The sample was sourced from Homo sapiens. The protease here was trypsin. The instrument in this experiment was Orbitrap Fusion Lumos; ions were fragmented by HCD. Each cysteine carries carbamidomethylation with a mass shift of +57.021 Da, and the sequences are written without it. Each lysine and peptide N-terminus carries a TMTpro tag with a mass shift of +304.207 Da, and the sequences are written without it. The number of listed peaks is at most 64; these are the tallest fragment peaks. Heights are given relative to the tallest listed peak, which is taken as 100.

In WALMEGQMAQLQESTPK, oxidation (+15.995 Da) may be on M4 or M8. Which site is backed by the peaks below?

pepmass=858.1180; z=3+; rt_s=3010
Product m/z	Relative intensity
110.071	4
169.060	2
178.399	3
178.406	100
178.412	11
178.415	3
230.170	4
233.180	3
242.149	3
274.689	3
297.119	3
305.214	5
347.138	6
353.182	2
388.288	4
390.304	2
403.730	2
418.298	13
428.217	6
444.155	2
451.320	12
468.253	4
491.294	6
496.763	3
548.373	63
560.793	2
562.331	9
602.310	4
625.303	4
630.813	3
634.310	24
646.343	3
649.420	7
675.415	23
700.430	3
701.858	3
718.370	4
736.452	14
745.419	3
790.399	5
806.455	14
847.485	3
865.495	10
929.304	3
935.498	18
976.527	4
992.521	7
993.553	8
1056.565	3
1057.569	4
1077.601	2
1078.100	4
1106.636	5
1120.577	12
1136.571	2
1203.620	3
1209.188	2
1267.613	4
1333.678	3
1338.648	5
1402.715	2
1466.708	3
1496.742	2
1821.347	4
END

Localization to M8 is in line with b4 at 806.455, b5 at 935.498 and b7 at 1120.577; localization to M4 is not. The peptide is WALMEGQM(ox)AQLQESTPK; the site is M8.

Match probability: 0.99
Annotation:
ion	m/z
y2	548.373
b3	675.415
b5	935.498
b4	806.455
y4	736.452
y1	451.320
b7	1120.577
y5	865.495
b2	562.331
y6	993.553
b6	992.521
y3	649.420
b1	491.294
internal QM(ox)A	347.138
intact tag	305.214
b9	1338.648
y7	1106.636
b8	1267.613
y10-NH3++	718.370
y6-NH3	976.527
y5-H2O	847.485
internal QL	242.149
b10	1466.708
b8-CH4SO	1203.620
y2++	274.689
b10-CH4SO	1402.715